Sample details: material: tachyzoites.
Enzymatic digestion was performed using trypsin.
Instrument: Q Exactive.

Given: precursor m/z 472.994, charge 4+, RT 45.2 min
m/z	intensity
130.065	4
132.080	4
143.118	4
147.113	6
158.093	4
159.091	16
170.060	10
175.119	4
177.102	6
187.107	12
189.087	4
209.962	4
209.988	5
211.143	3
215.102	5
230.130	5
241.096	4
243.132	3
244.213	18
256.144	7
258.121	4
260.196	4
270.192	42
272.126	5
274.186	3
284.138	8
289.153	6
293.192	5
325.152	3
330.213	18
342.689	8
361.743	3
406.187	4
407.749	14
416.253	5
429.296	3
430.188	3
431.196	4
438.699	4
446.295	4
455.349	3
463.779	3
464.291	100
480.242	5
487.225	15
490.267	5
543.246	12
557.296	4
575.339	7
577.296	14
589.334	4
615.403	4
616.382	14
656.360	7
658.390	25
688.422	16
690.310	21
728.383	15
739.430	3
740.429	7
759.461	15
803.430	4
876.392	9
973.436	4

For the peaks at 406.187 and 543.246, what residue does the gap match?
The peaks are 137.059 apart, matching histidine (H) with residue mass 137.059.

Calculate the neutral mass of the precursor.
Evaluating 4 × (m/z − 1.00728) gives 1887.947 Da.

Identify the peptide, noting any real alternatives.
DVVKDVFLPWFHAC(+57.02)R
Confidence in the match: 99%

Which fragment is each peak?
y(1) at 175.119; y(3) at 406.187; y(4) at 543.246; y(4)^2 at 272.126; y(5) at 690.310; y(6) at 876.392; y(6)^2 at 438.699; y(7) at 973.436; y(7)^2 at 487.225; y(7)^3 at 325.152; b(2) at 215.102; b(5) at 557.296; b(6) at 656.360; b(7) at 803.430; y(1)-NH3 at 158.093; y(6)-NH3^2 at 430.188; a(2) at 187.107; internal KDVF at 490.267; imm W at 159.091

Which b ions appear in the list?
b2, b5, b6 and b7.

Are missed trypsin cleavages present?
Missed after K4; count 1.

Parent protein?
isoleucine--tRNA ligase (TGGT1_207640, S7UJP0), residues 813 to 827.

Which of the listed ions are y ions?
y1, y3, y4, y5, y6 and y7.